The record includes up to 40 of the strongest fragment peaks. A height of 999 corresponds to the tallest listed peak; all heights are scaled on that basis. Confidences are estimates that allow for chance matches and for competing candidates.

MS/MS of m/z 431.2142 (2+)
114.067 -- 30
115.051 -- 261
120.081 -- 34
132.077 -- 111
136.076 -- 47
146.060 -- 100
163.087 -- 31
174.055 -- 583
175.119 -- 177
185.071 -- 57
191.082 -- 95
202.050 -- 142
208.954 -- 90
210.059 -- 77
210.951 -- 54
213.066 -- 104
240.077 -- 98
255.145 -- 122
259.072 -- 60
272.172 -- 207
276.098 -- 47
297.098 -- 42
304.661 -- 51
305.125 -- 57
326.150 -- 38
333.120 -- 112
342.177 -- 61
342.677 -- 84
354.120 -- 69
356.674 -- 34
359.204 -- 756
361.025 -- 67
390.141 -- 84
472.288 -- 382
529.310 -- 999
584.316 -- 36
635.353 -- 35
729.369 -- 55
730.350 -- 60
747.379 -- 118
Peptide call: GGW(+31.99)GISPR [good]
Chemical formula: C37H56N12O12
Bond coverage: 6 of 7
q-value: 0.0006
Precursor neutral mass: 860.414 Da
Residues the ladder does not order: none
Ions assigned: b2 (115.051), y1 (175.119), y2-NH3 (255.145), y2 (272.172), internal GW(+31.99) (276.098), a3 (305.125), b3 (333.120), y3-NH3 (342.177), y3 (359.204), b4 (390.141), y4 (472.288), y5 (529.310), y6-H2O (729.369), y6-NH3 (730.350), y6 (747.379)

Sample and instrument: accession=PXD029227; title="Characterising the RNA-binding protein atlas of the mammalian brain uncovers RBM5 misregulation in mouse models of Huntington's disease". Sample: Mus musculus. The sample: material: brain hemisphere dissociated cells; genotype: wild type (R6/2 littermate); treatment: UV cross-linked (254 nm); extract: oligo(dT) pull-down of RNA-bound peptides; method: Q Exactive HF, C18 nanoLC, DDA. The digestion used trypsin. Fragmentation was carried out by HCD.